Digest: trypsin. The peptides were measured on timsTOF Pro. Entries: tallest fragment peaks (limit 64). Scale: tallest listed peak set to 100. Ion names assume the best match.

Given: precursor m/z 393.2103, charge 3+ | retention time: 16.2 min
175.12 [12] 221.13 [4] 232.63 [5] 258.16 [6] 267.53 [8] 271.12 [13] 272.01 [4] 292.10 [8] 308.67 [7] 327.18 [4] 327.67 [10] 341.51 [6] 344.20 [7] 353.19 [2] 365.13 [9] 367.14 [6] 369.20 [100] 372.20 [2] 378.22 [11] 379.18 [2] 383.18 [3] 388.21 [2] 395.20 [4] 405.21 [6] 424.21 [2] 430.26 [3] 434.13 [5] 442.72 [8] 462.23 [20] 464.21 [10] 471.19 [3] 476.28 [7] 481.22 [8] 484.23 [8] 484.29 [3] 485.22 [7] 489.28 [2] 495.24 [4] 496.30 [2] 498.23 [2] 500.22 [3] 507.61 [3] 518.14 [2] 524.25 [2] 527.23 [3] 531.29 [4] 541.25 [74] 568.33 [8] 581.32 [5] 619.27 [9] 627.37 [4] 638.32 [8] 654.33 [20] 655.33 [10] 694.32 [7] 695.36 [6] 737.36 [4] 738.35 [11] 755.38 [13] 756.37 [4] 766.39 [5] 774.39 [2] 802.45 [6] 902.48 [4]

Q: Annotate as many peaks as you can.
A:
175.12  y1
369.20  y3
484.23  y4
541.25  y5
271.12  y5++
654.33  y6
327.67  y6++
755.38  y7
405.21  b7++
738.35  y7-NH3
442.72  y8-H2O++
258.16  b2-H2O

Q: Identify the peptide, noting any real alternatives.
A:
1. FKFTIGDHGR - 99%

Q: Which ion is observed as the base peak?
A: What appears at m/z 369.20 is y3, namely the last 3 residues (HGR), charge 1+.